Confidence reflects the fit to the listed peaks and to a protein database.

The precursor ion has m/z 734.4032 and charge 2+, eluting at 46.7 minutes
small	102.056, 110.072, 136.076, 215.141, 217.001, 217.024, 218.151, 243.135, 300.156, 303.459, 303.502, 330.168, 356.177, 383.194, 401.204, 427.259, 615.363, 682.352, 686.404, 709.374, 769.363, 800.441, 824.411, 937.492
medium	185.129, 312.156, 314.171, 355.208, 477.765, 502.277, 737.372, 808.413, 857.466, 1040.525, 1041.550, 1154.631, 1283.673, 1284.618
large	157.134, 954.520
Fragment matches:
mz,ion
218.151,y2 +AK
355.208,y3 +H
502.277,y4 +F
615.363,y5 +L
686.404,y6 +A
800.441,y7 +N
857.466,y8 +G
954.520,y9 +P
477.765,y9++
1041.550,y10 +S
1154.631,y11 +L
1283.673,y12 +E
185.129,b2 +AI
314.171,b3 +E
427.259,b4 +L
937.492,y9-NH3
157.134,a2
215.141,int. IE-CO
243.135,int. IE
312.156,int. ELS-H2O
330.168,int. ELS
102.056,imm(E)
110.072,imm(H)
Rank 1: AIELSPGNALFHAK [high, 99%]
Mods: none | Formula: C67H106N18O19 | Calculated mass: 1466.7882 Da | Precursor error: +2.5 ppm | Explained intensity: 77% | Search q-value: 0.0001 | From protein: Hsc70-interacting protein 2 (HIP-R, Q86DS1) | Position in protein: 152-165 | Species: Drosophila melanogaster | Order not fixed by the main ion series: A1-I2, A13-K14

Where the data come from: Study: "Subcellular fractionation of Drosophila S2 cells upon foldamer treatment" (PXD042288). The biological material was derived from Drosophila melanogaster. Sample details: material: cultured cells; medium: Schneider's Drosophila medium; time: 48 h. Digestion of the proteins employed trypsin. Spectra from Q Exactive HF, fragmentation method HCD.